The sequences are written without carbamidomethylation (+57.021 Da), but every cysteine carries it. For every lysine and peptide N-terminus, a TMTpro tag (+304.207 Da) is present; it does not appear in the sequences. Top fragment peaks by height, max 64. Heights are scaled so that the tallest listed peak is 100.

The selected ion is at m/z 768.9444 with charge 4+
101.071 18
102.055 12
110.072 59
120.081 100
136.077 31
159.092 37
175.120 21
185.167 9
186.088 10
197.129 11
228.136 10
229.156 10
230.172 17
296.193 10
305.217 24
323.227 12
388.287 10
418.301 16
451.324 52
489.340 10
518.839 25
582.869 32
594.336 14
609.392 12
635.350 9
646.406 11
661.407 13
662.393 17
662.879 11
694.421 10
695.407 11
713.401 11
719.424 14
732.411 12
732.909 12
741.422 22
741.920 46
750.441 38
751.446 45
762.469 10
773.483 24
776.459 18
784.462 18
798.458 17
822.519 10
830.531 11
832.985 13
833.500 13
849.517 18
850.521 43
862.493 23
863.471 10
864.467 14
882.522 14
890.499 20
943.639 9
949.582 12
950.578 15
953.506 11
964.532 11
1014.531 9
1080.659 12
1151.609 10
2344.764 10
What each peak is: y1 +K (451.324), y3 +GT (609.392), b3 +DLL (646.406), b5 +LA (830.531), b7 +IH (1080.659), b11²⁺ (776.459), b12²⁺ +I (832.985), b13²⁺ +V (882.522), y3-H2O²⁺ (296.193), H immonium (110.072), Y immonium (136.077), W immonium (159.092), tag ion (305.217)
Plausible peptides:
- DLLLAIHPPNYIVLWNADTGTK	0.90
PTMs: only the fixed ones | Elemental formula: C131[13C]14H228N30[15N]4O38 | Calculated mass: 3071.7305 Da | Share of listed intensity explained: 25% | Backbone bonds with an ion: 8 of 21 | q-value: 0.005 | Residues the ladder does not order: D1-L3, L4-A5, I6-H7, P8-Y11, L14-T19, G20-T21

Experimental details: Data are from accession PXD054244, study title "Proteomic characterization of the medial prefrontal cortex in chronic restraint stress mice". Sample: Mus musculus. Proteins were subjected to digestion with trypsin. Instrument = Orbitrap Fusion Lumos.